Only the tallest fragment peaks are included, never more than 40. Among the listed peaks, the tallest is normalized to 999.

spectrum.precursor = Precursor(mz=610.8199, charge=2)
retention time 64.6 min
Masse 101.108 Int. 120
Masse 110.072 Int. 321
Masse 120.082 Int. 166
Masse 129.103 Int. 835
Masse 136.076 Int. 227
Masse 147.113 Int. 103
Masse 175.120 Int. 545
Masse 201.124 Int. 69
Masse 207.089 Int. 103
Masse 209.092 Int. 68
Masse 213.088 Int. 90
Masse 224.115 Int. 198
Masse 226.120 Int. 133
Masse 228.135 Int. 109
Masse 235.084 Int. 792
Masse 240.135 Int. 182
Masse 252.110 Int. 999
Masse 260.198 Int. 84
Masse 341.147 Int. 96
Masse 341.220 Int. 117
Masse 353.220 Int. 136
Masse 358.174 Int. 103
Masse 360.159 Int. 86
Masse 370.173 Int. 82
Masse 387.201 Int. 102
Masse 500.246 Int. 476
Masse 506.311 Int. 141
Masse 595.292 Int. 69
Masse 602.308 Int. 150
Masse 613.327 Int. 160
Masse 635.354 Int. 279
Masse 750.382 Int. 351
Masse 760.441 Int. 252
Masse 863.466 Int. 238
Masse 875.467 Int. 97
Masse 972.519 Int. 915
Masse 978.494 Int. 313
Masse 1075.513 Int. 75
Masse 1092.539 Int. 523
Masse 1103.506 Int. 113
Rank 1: KNDIDEAFLR
Estimated probability: 99%
PTMs: none; Theoretical neutral mass: 1219.6197 Da; Precursor mass error: +4.5 ppm; Intensity explained: 32%; Precursor neutral mass: 1219.625 Da
Labelled peaks: 101.108 a1 | 120.082 imm(F) | 175.120 y1 | 226.120 b2-NH3 | 341.147 b3-NH3 | 358.174 b3 | 506.311 y4 | 602.308 parent-NH3^2+ | 635.354 y5 | 750.382 y6 | 863.466 y7 | 978.494 y8 | 1075.513 y9-NH3 | 1092.539 y9

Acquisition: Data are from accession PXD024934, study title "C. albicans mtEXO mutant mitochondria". Organism(s): Candida albicans. Proteins were subjected to digestion with trypsin. Tandem mass spectra were obtained on LTQ Orbitrap Elite by means of HCD fragmentation.